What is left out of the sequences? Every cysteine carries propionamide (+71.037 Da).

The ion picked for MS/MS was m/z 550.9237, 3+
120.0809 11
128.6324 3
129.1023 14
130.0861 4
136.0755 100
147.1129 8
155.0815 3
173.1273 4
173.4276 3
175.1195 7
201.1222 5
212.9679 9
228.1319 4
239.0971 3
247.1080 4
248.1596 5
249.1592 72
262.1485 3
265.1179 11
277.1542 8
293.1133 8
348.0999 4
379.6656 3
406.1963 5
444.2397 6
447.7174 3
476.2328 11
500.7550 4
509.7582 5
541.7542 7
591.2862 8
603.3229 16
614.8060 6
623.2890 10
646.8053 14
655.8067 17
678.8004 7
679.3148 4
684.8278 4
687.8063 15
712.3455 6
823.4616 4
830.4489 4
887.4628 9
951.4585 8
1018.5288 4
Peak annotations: 147.1129 [y1] | 447.7174 [y7++] | 951.4585 [y8] | 476.2328 [y8++] | 541.7542 [y9++] | 623.2890 [y10++] | 687.8063 [y11++] | 277.1542 [b2] | 406.1963 [b3] | 679.3148 [b11++] | 129.1023 [y1-H2O] | 130.0861 [y1-NH3] | 887.4628 [y8-CH4SO] | 509.7582 [y9-CH4SO++] | 591.2862 [y10-CH4SO++] | 655.8067 [y11-CH4SO++] | 678.8004 [y11-H2O++] | 249.1592 [a2] | 155.0815 [internal-GP] | 265.1179 [internal-EY-CO] | 293.1133 [internal-EY] | 136.0755 [immonium Y]
Likeliest peptide: YIEYMGPIKDM(+15.99)M(+15.99)K
Confidence: 99%
Mods: oxidation on M11 and oxidation on M12
Formula: C73H115N15O22S3
Error: -0.6 ppm
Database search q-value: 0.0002
Protein: 15-hydroxyprostaglandin dehydrogenase [NAD(+)] (HPGD, Q3T0C2)
Residues: 203-215
Species: Bos taurus
Measured neutral mass: 1649.749 Da
Residues the ladder does not order: Y1-I2, P7-M11

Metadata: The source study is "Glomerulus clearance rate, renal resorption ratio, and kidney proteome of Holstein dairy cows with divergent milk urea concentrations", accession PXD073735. The biological material was derived from Bos taurus. Protease used: trypsin. Acquired on Q Exactive HF.